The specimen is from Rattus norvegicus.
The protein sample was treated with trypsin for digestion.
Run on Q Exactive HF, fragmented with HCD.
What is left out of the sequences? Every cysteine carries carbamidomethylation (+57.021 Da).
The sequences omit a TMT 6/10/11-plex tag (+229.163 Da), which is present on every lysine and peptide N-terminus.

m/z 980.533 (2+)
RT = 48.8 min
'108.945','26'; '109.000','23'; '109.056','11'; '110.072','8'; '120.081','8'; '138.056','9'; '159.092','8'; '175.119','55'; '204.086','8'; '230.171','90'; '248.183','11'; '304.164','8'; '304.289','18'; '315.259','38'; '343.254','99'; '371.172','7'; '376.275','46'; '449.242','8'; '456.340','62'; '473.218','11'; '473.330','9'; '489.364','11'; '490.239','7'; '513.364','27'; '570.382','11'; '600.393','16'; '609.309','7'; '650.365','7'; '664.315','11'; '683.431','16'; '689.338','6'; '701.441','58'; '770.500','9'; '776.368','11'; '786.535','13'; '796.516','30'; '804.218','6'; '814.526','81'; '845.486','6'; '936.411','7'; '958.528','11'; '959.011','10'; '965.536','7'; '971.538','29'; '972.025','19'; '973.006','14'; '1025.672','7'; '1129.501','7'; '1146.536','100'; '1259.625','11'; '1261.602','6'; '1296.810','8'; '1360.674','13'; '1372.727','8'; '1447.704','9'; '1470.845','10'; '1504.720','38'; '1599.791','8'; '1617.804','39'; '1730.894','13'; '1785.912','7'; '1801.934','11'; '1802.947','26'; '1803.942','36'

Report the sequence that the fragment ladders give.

Given a precursor m/z of 980.533 and a charge of 2+, the neutral mass equals 1959.051 Da.

y-ion ladder, read starting at the C-terminus, from H2O plus a proton (19.018):
y1 175.119: +156.101 = R
y2 304.164: +129.045 = E
y3 490.239: +186.075 = W
y5 689.338: +199.099 = a gap that may be A + Q (this step gives no order)
y6 776.368: +87.030 = S
y7 936.411: +160.043 = C(+57.02)
y9 1146.536: +210.125 = a gap that may be L/I + P (this step gives no order)
y10 1259.625: +113.089 = L/I
y11 1360.674: +101.049 = T
y12 1447.704: +87.030 = S
y13 1504.720: +57.016 = G
y14 1617.804: +113.084 = L/I
Spacing between the final y ion and MH+: 342.25 = L/I with the terminal +229.16

The b-ion series, read from the N-terminus, with a start of 1.007 (one proton):
b1 343.254: +342.247 = L/I with the terminal +229.16
b2 456.340: +113.086 = L/I
b3 513.364: +57.024 = G
b4 600.393: +87.029 = S
b5 701.441: +101.048 = T
b6 814.526: +113.085 = L/I

Result: LLGSTL(210.125 Da)CS(199.099 Da)WER, incomplete where a mass is shown. L = Leu or Ile.

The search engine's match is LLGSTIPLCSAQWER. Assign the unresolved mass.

PL weighs 210.137, for the gap of 210.125.
AQ weighs 199.096, for the gap of 199.099.
Calculated mass 1959.045 Da; observed 1959.051 Da.

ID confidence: secure, 99%
Fragment ions: y1 175.119; y2 304.164; y3 490.239; y5 689.338; y6 776.368; y7 936.411; y9 1146.536; y10 1259.625; y11 1360.674; y12 1447.704; y13 1504.720; y14 1617.804; b1 343.254; b2 456.340; b3 513.364; b4 600.393; b5 701.441; b6 814.526; y3-NH3 473.218; y9-NH3 1129.501; y14-H2O 1599.791; b5-H2O 683.431; b6-H2O 796.516; a1 315.259; a6 786.535; p-H2O²⁺ 971.538; p-NH3²⁺ 972.025; immonium W 159.092; tag ion 230.171